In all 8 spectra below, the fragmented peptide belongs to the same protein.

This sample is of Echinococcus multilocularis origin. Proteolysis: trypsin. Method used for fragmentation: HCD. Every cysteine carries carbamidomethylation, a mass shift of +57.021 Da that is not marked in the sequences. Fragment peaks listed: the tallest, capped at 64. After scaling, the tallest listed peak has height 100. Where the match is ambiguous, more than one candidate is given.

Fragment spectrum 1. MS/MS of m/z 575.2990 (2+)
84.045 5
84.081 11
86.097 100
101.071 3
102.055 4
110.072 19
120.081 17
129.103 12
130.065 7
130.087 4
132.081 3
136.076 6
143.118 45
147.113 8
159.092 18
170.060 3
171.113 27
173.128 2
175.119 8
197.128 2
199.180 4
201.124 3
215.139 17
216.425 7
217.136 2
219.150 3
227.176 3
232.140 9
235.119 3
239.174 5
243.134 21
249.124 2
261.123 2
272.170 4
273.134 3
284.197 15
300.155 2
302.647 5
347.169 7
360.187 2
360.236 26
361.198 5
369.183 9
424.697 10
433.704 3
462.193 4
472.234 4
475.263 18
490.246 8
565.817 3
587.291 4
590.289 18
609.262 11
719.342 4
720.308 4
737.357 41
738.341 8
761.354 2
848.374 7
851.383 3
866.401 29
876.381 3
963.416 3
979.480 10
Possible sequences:
* GLLEFDDGRK, 0.99
Annotation:
84.045 5 Imm-E-H2O
84.081 11 Imm-K-NH3
86.097 100 Imm-L/I
101.071 3 n/a
102.055 4 Imm-E
110.072 19 n/a
120.081 17 Imm-F
129.103 12 y1-H2O
130.065 7 n/a
130.087 4 y1-NH3
132.081 3 n/a
136.076 6 n/a
143.118 45 a2
147.113 8 y1
159.092 18 n/a
170.060 3 n/a
171.113 27 b2
173.128 2 n/a
175.119 8 n/a
197.128 2 n/a
199.180 4 int. LL-CO
201.124 3 n/a
215.139 17 int. LE-CO
216.425 7 n/a
217.136 2 n/a
219.150 3 n/a
227.176 3 int. LL
232.140 9 n/a
235.119 3 n/a
239.174 5 n/a
243.134 21 int. LE
249.124 2 n/a
261.123 2 n/a
272.170 4 n/a
273.134 3 n/a
284.197 15 b3
300.155 2 n/a
302.647 5 n/a
347.169 7 n/a
360.187 2 n/a
360.236 26 y3
361.198 5 n/a
369.183 9 y6++
424.697 10 y7-H2O++
433.704 3 y7++
462.193 4 n/a
472.234 4 n/a
475.263 18 y4
490.246 8 y8++
565.817 3 n/a
587.291 4 n/a
590.289 18 y5
609.262 11 n/a
719.342 4 y6-H2O
720.308 4 n/a
737.357 41 y6
738.341 8 n/a
761.354 2 n/a
848.374 7 n/a
851.383 3 n/a
866.401 29 y7
876.381 3 n/a
963.416 3 n/a
979.480 10 y8

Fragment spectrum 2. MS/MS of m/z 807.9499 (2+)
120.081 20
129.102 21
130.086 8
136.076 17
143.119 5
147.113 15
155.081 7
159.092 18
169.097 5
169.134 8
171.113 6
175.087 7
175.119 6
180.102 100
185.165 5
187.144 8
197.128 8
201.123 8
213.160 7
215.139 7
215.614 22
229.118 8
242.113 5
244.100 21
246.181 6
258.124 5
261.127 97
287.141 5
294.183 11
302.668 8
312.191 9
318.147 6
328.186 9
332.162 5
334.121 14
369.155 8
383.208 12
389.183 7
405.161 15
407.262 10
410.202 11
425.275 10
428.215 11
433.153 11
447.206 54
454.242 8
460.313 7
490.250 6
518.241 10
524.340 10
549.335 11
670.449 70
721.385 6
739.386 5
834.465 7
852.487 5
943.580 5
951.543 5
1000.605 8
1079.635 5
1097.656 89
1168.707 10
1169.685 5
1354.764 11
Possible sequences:
* IM[+15.9949]WAPGSSVPLTIVK, 0.99
Annotation:
120.081 20 n/a
129.102 21 y1-H2O
130.086 8 y1-NH3
136.076 17 n/a
143.119 5 n/a
147.113 15 y1
155.081 7 int. PG
159.092 18 Imm-W
169.097 5 int. AP
169.134 8 n/a
171.113 6 n/a
175.087 7 n/a
175.119 6 n/a
180.102 100 n/a
185.165 5 int. IV-CO
187.144 8 int. LT-CO
197.128 8 b2-CH4SO
201.123 8 n/a
213.160 7 int. IV
215.139 7 int. LT
215.614 22 n/a
229.118 8 n/a
242.113 5 int. PGS
244.100 21 n/a
246.181 6 y2
258.124 5 int. WA
261.127 97 b2
287.141 5 n/a
294.183 11 int. PLT-H2O
302.668 8 n/a
312.191 9 int. PLT
318.147 6 n/a
328.186 9 n/a
332.162 5 n/a
334.121 14 int. M[+15.9949]W
369.155 8 n/a
383.208 12 b3-CH4SO
389.183 7 n/a
405.161 15 int. M[+15.9949]WA
407.262 10 n/a
410.202 11 n/a
425.275 10 int. PLTI
428.215 11 int. PGSSV
433.153 11 n/a
447.206 54 b3
454.242 8 b4-CH4SO
460.313 7 y4
490.250 6 a4
518.241 10 b4
524.340 10 int. PLTIV
549.335 11 y11++
670.449 70 y6
721.385 6 n/a
739.386 5 n/a
834.465 7 n/a
852.487 5 n/a
943.580 5 y9
951.543 5 n/a
1000.605 8 y10
1079.635 5 y11-H2O
1097.656 89 y11
1168.707 10 n/a
1169.685 5 n/a
1354.764 11 y13

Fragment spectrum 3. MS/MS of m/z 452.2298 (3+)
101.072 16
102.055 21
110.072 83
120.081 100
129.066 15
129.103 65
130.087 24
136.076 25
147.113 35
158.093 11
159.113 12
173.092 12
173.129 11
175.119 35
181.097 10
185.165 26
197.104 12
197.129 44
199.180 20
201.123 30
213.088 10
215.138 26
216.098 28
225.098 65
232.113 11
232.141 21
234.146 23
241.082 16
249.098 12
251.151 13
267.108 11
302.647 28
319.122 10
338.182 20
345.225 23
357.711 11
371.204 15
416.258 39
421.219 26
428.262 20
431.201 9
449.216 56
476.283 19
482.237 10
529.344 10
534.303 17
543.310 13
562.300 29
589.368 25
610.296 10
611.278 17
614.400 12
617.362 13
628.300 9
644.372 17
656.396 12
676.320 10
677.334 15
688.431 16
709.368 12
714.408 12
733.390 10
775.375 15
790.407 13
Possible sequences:
* ELSHLFQEHSK, 0.99
Annotation:
101.072 16 Imm-Q
102.055 21 a1
110.072 83 Imm-H
120.081 100 Imm-F
129.066 15 n/a
129.103 65 y1-H2O
130.087 24 y1-NH3
136.076 25 n/a
147.113 35 y1
158.093 11 n/a
159.113 12 n/a
173.092 12 n/a
173.129 11 n/a
175.119 35 n/a
181.097 10 n/a
185.165 26 n/a
197.104 12 n/a
197.129 44 n/a
199.180 20 n/a
201.123 30 n/a
213.088 10 n/a
215.138 26 a2
216.098 28 n/a
225.098 65 n/a
232.113 11 n/a
232.141 21 n/a
234.146 23 y2
241.082 16 n/a
249.098 12 n/a
251.151 13 n/a
267.108 11 n/a
302.647 28 n/a
319.122 10 n/a
338.182 20 int. LSH
345.225 23 n/a
357.711 11 n/a
371.204 15 y3
416.258 39 n/a
421.219 26 n/a
428.262 20 n/a
431.201 9 n/a
449.216 56 b4-H2O
476.283 19 n/a
482.237 10 y4-H2O
529.344 10 n/a
534.303 17 n/a
543.310 13 n/a
562.300 29 b5-H2O
589.368 25 n/a
610.296 10 y5-H2O
611.278 17 y5-NH3
614.400 12 n/a
617.362 13 n/a
628.300 9 y5
644.372 17 n/a
656.396 12 n/a
676.320 10 n/a
677.334 15 n/a
688.431 16 n/a
709.368 12 b6-H2O
714.408 12 n/a
733.390 10 n/a
775.375 15 y6
790.407 13 n/a

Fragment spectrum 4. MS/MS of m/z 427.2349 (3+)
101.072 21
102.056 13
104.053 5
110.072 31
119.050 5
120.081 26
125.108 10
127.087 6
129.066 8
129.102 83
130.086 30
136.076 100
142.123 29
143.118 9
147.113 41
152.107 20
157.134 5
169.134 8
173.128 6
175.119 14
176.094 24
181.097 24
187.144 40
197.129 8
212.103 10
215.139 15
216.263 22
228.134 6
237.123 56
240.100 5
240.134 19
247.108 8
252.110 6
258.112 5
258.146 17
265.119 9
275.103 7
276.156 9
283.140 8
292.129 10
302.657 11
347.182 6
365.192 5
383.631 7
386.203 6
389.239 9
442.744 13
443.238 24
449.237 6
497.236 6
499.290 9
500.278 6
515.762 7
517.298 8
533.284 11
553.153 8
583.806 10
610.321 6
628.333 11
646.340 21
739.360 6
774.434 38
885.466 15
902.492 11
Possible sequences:
* LTYQKEQLEK, 0.99
Annotation:
101.072 21 Imm-Q
102.056 13 Imm-E
104.053 5 n/a
110.072 31 n/a
119.050 5 n/a
120.081 26 n/a
125.108 10 n/a
127.087 6 n/a
129.066 8 n/a
129.102 83 y1-H2O
130.086 30 y1-NH3
136.076 100 Imm-Y
142.123 29 n/a
143.118 9 n/a
147.113 41 y1
152.107 20 n/a
157.134 5 n/a
169.134 8 n/a
173.128 6 n/a
175.119 14 n/a
176.094 24 n/a
181.097 24 n/a
187.144 40 a2
197.129 8 b2-H2O
212.103 10 n/a
215.139 15 b2
216.263 22 n/a
228.134 6 n/a
237.123 56 int. TY-CO
240.100 5 n/a
240.134 19 n/a
247.108 8 int. TY-H2O
252.110 6 n/a
258.112 5 n/a
258.146 17 y2-H2O
265.119 9 int. TY
275.103 7 n/a
276.156 9 y2
283.140 8 n/a
292.129 10 int. YQ
302.657 11 n/a
347.182 6 n/a
365.192 5 n/a
383.631 7 n/a
386.203 6 int. QKE
389.239 9 y3
442.744 13 y7-H2O++
443.238 24 y7-NH3++
449.237 6 n/a
497.236 6 n/a
499.290 9 y4-H2O
500.278 6 n/a
515.762 7 n/a
517.298 8 y4
533.284 11 y8++
553.153 8 n/a
583.806 10 y9++
610.321 6 n/a
628.333 11 y5-H2O
646.340 21 y5
739.360 6 n/a
774.434 38 y6
885.466 15 y7-NH3
902.492 11 y7

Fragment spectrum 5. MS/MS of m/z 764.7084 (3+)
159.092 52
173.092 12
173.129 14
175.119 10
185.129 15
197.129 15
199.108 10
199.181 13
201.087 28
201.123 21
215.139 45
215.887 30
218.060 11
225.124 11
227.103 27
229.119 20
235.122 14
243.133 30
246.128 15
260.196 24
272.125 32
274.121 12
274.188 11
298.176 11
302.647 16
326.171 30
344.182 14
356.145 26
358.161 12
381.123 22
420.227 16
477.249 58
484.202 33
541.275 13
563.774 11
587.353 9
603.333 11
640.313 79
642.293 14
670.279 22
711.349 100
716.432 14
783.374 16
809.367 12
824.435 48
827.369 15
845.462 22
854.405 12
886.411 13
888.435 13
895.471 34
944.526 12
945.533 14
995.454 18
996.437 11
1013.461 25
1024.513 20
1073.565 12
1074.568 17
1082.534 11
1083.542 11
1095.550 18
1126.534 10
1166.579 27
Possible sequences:
* ELTPEEQWIAAEAIAYGCIK, 0.90
Annotation:
159.092 52 Imm-W
173.092 12 int. AE-CO
173.129 14 n/a
175.119 10 n/a
185.129 15 int. IA
197.129 15 n/a
199.108 10 int. TP
199.181 13 n/a
201.087 28 int. AE
201.123 21 n/a
215.139 45 a2
215.887 30 n/a
218.060 11 int. GC
225.124 11 b2-H2O
227.103 27 int. PE
229.119 20 n/a
235.122 14 n/a
243.133 30 b2
246.128 15 int. CI-CO
260.196 24 y2
272.125 32 int. AAE
274.121 12 int. CI
274.188 11 n/a
298.176 11 n/a
302.647 16 n/a
326.171 30 b3-H2O
344.182 14 b3
356.145 26 int. PEE
358.161 12 n/a
381.123 22 int. YGC
420.227 16 y3
477.249 58 y4
484.202 33 int. PEEQ
541.275 13 n/a
563.774 11 n/a
587.353 9 n/a
603.333 11 n/a
640.313 79 y5
642.293 14 n/a
670.279 22 int. PEEQW
711.349 100 y6
716.432 14 n/a
783.374 16 n/a
809.367 12 b7-H2O
824.435 48 y7
827.369 15 b7
845.462 22 n/a
854.405 12 n/a
886.411 13 n/a
888.435 13 n/a
895.471 34 y8
944.526 12 n/a
945.533 14 n/a
995.454 18 b8-H2O
996.437 11 b8-NH3
1013.461 25 b8
1024.513 20 y9
1073.565 12 n/a
1074.568 17 n/a
1082.534 11 n/a
1083.542 11 n/a
1095.550 18 y10
1126.534 10 b9
1166.579 27 y11
Looks chimeric with: QTIPHYYLTVEVELDEVLK, 3+, precursor 763.74. Ions: 603.333 = y5; 845.462 = y7; 944.526 = y8; 1073.565 = y9

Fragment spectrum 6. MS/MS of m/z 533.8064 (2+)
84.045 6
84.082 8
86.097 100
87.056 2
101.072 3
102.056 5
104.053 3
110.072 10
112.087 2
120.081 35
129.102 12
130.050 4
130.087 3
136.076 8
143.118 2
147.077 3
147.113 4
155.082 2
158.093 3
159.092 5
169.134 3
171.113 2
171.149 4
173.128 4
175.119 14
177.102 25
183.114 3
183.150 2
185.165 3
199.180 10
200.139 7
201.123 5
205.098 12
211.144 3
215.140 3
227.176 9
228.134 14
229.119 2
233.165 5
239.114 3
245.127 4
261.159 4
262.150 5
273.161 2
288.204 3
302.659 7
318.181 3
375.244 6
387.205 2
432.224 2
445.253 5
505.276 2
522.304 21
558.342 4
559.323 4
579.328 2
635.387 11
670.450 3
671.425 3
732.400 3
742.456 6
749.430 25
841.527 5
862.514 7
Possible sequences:
* GFINIFISR, 0.99
Annotation:
84.045 6 n/a
84.082 8 n/a
86.097 100 Imm-L/I
87.056 2 Imm-N
101.072 3 n/a
102.056 5 n/a
104.053 3 n/a
110.072 10 n/a
112.087 2 Imm-R-NH3
120.081 35 Imm-F
129.102 12 n/a
130.050 4 n/a
130.087 3 n/a
136.076 8 n/a
143.118 2 n/a
147.077 3 n/a
147.113 4 n/a
155.082 2 n/a
158.093 3 y1-NH3
159.092 5 n/a
169.134 3 n/a
171.113 2 n/a
171.149 4 n/a
173.128 4 int. IS-CO
175.119 14 y1
177.102 25 a2
183.114 3 int. IS-H2O
183.150 2 n/a
185.165 3 n/a
199.180 10 n/a
200.139 7 int. IN-CO
201.123 5 int. IS
205.098 12 b2
211.144 3 n/a
215.140 3 n/a
227.176 9 n/a
228.134 14 int. IN
229.119 2 n/a
233.165 5 int. FI-CO
239.114 3 n/a
245.127 4 y2-NH3
261.159 4 int. FI
262.150 5 y2
273.161 2 n/a
288.204 3 n/a
302.659 7 n/a
318.181 3 b3
375.244 6 n/a
387.205 2 n/a
432.224 2 b4
445.253 5 n/a
505.276 2 y4-NH3
522.304 21 y4
558.342 4 n/a
559.323 4 n/a
579.328 2 n/a
635.387 11 y5
670.450 3 n/a
671.425 3 n/a
732.400 3 y6-NH3
742.456 6 n/a
749.430 25 y6
841.527 5 n/a
862.514 7 y7

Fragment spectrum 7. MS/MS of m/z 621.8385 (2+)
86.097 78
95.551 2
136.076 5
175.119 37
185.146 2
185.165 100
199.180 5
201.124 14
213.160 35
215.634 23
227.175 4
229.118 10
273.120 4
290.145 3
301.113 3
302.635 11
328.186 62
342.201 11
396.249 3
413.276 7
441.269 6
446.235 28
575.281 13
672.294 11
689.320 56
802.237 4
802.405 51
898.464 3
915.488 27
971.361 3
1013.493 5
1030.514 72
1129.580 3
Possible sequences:
* LVDLLNEGVDR, 0.99
Annotation:
86.097 78 Imm-L/I
95.551 2 n/a
136.076 5 n/a
175.119 37 y1
185.146 2 n/a
185.165 100 a2
199.180 5 int. LL-CO
201.124 14 int. DL-CO
213.160 35 b2
215.634 23 n/a
227.175 4 int. LL
229.118 10 int. DL
273.120 4 y2-NH3
290.145 3 y2
301.113 3 int. NEG
302.635 11 n/a
328.186 62 b3
342.201 11 int. DLL
396.249 3 n/a
413.276 7 a4
441.269 6 b4
446.235 28 y4
575.281 13 y5
672.294 11 y6-NH3
689.320 56 y6
802.237 4 n/a
802.405 51 y7
898.464 3 y8-NH3
915.488 27 y8
971.361 3 n/a
1013.493 5 y9-NH3
1030.514 72 y9
1129.580 3 y10

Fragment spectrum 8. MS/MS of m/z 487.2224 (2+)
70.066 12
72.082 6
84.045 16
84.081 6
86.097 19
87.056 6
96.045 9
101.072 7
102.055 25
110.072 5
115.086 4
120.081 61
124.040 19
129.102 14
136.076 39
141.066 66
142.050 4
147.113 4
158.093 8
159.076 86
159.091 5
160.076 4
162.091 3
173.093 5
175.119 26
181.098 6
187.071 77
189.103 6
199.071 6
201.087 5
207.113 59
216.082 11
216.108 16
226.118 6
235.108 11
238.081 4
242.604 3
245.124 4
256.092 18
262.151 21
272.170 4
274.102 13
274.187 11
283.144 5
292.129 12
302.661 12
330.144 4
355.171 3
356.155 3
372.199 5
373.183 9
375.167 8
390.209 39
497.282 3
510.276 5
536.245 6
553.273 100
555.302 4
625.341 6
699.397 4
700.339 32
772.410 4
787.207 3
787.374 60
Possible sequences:
* GESFYQSR, 0.99
Annotation:
70.066 12 n/a
72.082 6 n/a
84.045 16 Imm-E-H2O
84.081 6 n/a
86.097 19 n/a
87.056 6 n/a
96.045 9 n/a
101.072 7 Imm-Q
102.055 25 Imm-E
110.072 5 n/a
115.086 4 n/a
120.081 61 Imm-F
124.040 19 n/a
129.102 14 n/a
136.076 39 Imm-Y
141.066 66 n/a
142.050 4 n/a
147.113 4 n/a
158.093 8 y1-NH3
159.076 86 a2
159.091 5 n/a
160.076 4 n/a
162.091 3 n/a
173.093 5 n/a
175.119 26 y1
181.098 6 n/a
187.071 77 b2
189.103 6 n/a
199.071 6 n/a
201.087 5 n/a
207.113 59 int. SF-CO
216.082 11 n/a
216.108 16 n/a
226.118 6 n/a
235.108 11 int. SF
238.081 4 n/a
242.604 3 n/a
245.124 4 y2-NH3
256.092 18 b3-H2O
262.151 21 y2
272.170 4 n/a
274.102 13 b3
274.187 11 n/a
283.144 5 n/a
292.129 12 int. YQ
302.661 12 n/a
330.144 4 n/a
355.171 3 n/a
356.155 3 n/a
372.199 5 y3-H2O
373.183 9 y3-NH3
375.167 8 n/a
390.209 39 y3
497.282 3 n/a
510.276 5 n/a
536.245 6 y4-NH3
553.273 100 y4
555.302 4 n/a
625.341 6 n/a
699.397 4 n/a
700.339 32 y5
772.410 4 n/a
787.207 3 n/a
787.374 60 y6

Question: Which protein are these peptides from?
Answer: arginine--tRNA ligase (EmuJ_000348100, A0A068XVN0).

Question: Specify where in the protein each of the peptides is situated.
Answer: ELSHLFQEHSK (41-51), LTYQKEQLEK (52-61), GFINIFISR (161-169), GESFYQSR (336-343), GLLEFDDGRK (355-364), IMWAPGSSVPLTIVK (365-379), LVDLLNEGVDR (464-474), ELTPEEQWIAAEAIAYGCIK (487-506).

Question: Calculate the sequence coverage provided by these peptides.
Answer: They cover 94 of 660 residues (14%).